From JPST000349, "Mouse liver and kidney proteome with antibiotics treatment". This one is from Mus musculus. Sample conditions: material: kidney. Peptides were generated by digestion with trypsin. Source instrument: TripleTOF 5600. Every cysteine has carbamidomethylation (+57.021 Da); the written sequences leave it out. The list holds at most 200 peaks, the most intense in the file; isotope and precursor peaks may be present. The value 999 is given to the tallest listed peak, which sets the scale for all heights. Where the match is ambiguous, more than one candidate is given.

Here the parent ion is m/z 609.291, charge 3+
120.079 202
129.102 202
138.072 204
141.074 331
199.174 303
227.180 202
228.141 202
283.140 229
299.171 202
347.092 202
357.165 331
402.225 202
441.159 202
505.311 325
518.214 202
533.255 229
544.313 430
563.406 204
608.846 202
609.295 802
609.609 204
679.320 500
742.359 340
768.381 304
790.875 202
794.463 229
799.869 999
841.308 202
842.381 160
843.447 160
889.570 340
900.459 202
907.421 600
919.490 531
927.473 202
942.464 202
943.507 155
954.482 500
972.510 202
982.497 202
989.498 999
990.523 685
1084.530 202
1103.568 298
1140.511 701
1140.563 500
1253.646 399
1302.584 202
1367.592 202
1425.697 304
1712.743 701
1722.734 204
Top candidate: LNDDDLGECLHQIQR
Probability correct: 99%
Modified residues: only the fixed ones
Formula: C74H120N24O28S
Backbone bonds with an ion: 8 of 14
From protein: Cubilin (Cubn, Q9JLB4)
Protein's organism: Mus musculus
Measured neutral mass: 1824.851 Da
Stretches of unproven order: G7-E8, L10-H11, Q12-R15
Assigned peaks: b4-NH3 = 441.159 | y4 = 544.313 | y12++ = 742.359 | y13-H2O++ = 790.875 | y6 = 794.463 | y13++ = 799.869 | y7 = 954.482 | y9 = 1140.563 | y10 = 1253.646 | y14 = 1712.743